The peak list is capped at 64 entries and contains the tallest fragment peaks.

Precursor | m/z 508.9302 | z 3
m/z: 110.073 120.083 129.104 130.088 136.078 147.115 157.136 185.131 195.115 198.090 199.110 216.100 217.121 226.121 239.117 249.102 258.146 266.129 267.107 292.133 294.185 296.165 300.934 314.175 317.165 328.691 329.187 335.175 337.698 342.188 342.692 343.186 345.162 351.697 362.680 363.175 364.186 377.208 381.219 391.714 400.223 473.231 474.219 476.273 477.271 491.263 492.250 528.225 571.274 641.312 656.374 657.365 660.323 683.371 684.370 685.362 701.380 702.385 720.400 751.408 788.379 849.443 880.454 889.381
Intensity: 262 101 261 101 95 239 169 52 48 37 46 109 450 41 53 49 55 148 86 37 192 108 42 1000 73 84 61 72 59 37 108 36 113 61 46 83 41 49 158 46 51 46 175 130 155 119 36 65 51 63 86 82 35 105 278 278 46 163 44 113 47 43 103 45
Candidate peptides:
- ALEAYQEATDGTKK (prob. 0.90)
Calculated monoisotopic mass: 1523.7468 Da
Precursor error: +14.4 ppm
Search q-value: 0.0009
Interpreted peaks: {"147.12": "y1 +K", "720.40": "y7", "849.44": "y8 +E", "185.13": "b2 +AL", "314.18": "b3 +E", "129.10": "y1-18", "130.09": "y1-17", "702.39": "y7-18", "351.70": "y7-18^2", "296.17": "b3-18", "157.14": "a2", "136.08": "immonium Y"}
Probably mixed in: HEFNITEK (2+), giving y3 377.21, b4 528.23, b5 641.31, y6 751.41, y7 880.45

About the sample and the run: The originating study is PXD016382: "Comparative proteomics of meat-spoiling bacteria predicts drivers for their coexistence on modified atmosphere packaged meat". Sample details: material: bacterial cells; medium: meat simulation medium; time: exponential growth phase. The enzyme used for digestion was trypsin. Setup: Q Exactive HF-X, HCD.